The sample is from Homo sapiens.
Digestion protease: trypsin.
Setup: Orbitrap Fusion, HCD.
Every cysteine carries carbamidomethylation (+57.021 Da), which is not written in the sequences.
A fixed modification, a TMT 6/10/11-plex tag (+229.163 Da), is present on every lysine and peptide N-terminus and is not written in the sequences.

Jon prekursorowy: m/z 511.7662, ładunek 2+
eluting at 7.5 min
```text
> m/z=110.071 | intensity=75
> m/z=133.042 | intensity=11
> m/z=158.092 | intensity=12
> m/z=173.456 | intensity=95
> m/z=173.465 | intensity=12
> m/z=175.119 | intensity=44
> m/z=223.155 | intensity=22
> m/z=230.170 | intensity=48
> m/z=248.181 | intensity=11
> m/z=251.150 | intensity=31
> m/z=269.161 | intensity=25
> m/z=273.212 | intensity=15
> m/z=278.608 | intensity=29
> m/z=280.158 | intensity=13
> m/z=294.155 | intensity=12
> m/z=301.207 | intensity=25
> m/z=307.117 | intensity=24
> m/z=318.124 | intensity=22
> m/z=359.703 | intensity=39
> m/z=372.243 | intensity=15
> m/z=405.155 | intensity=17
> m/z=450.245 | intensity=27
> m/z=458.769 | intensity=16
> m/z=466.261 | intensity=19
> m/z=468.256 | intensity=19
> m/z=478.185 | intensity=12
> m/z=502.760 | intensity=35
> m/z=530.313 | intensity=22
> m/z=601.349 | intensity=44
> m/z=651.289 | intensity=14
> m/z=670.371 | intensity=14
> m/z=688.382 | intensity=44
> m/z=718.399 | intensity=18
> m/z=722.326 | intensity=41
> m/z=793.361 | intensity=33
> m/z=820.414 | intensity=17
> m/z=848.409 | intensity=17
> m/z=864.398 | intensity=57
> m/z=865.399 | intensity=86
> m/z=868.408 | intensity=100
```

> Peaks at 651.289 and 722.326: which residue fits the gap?
Between the peaks lies a gap of 71.037, matching alanine (A), for which the residue mass is 71.037.

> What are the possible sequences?
1. AAASASCR, probability 99%

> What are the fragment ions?
| m/z | ion |
|---|---|
| 133.04 | imm(C(cam)) |
| 158.09 | y1-17 |
| 175.12 | y1 |
| 230.17 | whole tag |
| 273.21 | a1 |
| 301.21 | b1 |
| 318.12 | y2-17 |
| 372.24 | b2 |
| 405.16 | y3-17 |
| 502.76 | precursor-18^2 |
| 530.31 | b4 |
| 601.35 | b5 |
| 651.29 | y6 |
| 670.37 | b6-18 |
| 688.38 | b6 |
| 722.33 | y7 |
| 820.41 | a7 |
| 848.41 | b7 |

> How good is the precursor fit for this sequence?
m/z calculated: 511.7662. Resulting error: +0.1 ppm.

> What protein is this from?
Ethanolamine kinase 2 (ETNK2, Q9NVF9), residues 33 to 40.